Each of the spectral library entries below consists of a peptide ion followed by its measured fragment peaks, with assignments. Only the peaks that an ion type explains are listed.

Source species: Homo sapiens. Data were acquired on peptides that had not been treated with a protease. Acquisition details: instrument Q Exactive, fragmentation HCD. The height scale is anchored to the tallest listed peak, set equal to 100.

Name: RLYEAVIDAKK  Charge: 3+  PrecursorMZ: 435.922
-----
- 136.075 <28> Imm-Y
- 147.113 <14> y1+
- 270.192 <9> b2+
- 275.208 <11> y2+
- 287.682 <14> y5++
- 337.215 <6> y6++
- 346.244 <24> y3+
- 433.255 <22> b3+
- 461.272 <49> y4+
- 562.298 <56> b4+
- 574.355 <66> y5+
- 605.340 <14> a5+
- 633.335 <100> b5+
- 673.424 <16> y6+
- 704.408 <17> a6+
- 732.403 <43> b6+
-----
Probability correct: 99%

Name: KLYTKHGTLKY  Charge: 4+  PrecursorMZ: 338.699
-----
- 182.081 <73> y1+
- 225.159 <34> b2-NH3+
- 242.186 <53> b2+
- 262.657 <10> y4++
- 282.162 <15> y5-H2O++
- 293.148 <15> y2-NH3+
- 296.135 <9> int(HGT)
- 310.176 <78> y2+
- 334.442 <100> p-NH3++++
- 334.692 <52> p-NH3++++ 13C
- 359.698 <10> y6++
- 388.223 <12> b3-NH3+
- 405.249 <7> b3+
- 406.225 <13> b7-NH3++
- 408.564 <9> y10+++
- 409.217 <9> int(HGTL)
- 415.236 <7> y7-NH3++
- 423.261 <44> y3+
- 423.744 <20> y7++
- 456.258 <12> b8-H2O++
- 456.752 <18> b8-NH3++
- 465.263 <43> b8++
- 474.268 <54> y8++
- 513.294 <12> b9-NH3++
- 546.795 <27> y9-H2O++
- 555.801 <42> y9++
- 581.328 <12> y5+
- 617.366 <11> b5-NH3+
- 700.376 <12> y6-H2O+
- 718.388 <27> y6+
-----
Probability correct: 99%

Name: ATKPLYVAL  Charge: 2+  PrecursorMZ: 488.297
-----
- 132.102 <100> y1+
- 136.075 <34> Imm-Y
- 143.118 <5> int(VA-CO)
- 145.097 <6> a2+
- 155.081 <4> b2-H2O+
- 171.113 <10> int(VA)
- 173.092 <6> b2+
- 183.149 <8> int(PL-CO)
- 185.128 <3> y2-H2O+
- 203.139 <72> y2+
- 211.144 <15> int(PL)
- 235.144 <5> int(YV-CO)
- 263.139 <3> int(YV)
- 283.175 <3> b3-H2O+
- 301.189 <4> b3+
- 337.697 <5> b6++
- 374.208 <26> int(PLY)
- 473.276 <20> int(PLYV)
- 502.303 <7> int(KPLY)
- 511.324 <6> b5+
- 544.314 <9> int(PLYVA)
- 646.393 <4> a6+
- 656.376 <12> b6-H2O+
- 674.387 <50> b6+
- 755.445 <14> b7-H2O+
- 773.456 <29> b7+
- 803.503 <5> y7+
- 826.486 <5> b8-H2O+
- 844.496 <8> b8+
-----
Probability correct: 99%

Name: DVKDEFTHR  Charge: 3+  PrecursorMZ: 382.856
-----
- 120.081 <100> Imm-F
- 156.592 <13> y2++
- 157.108 <3> y1-H2O+
- 158.092 <4> y1-NH3+
- 175.119 <63> y1+
- 187.108 <79> a2+
- 207.116 <9> y3++
- 215.102 <7> b2+
- 244.129 <4> int(KD)
- 245.077 <5> int(DE)
- 249.124 <3> int(FT)
- 280.651 <6> y4++
- 294.168 <4> y2-H2O+
- 311.491 <3> y7+++
- 312.178 <39> y2+
- 336.167 <8> y5-H2O++
- 344.514 <17> y8+++
- 345.170 <5> y5++
- 373.172 <4> int(KDE)
- 376.853 <6> p-H2O+++
- 377.182 <5> p-NH3+++
- 393.679 <3> y6-H2O++
- 395.213 <3> y3-H2O+
- 402.685 <16> y6++
- 413.225 <43> y3+
- 457.727 <13> y7-H2O++
- 458.220 <22> b4+
- 466.732 <41> y7++
- 507.754 <3> y8-NH3++
- 508.257 <3> y8-NH3++ 13C
- 516.272 <15> y8++
- 559.273 <3> a5+
- 560.294 <15> y4+
- 587.267 <15> b5+
- 671.327 <4> y5-H2O+
- 689.336 <14> y5+
- 786.351 <3> y6-H2O+
- 804.363 <30> y6+
-----
Probability correct: 99%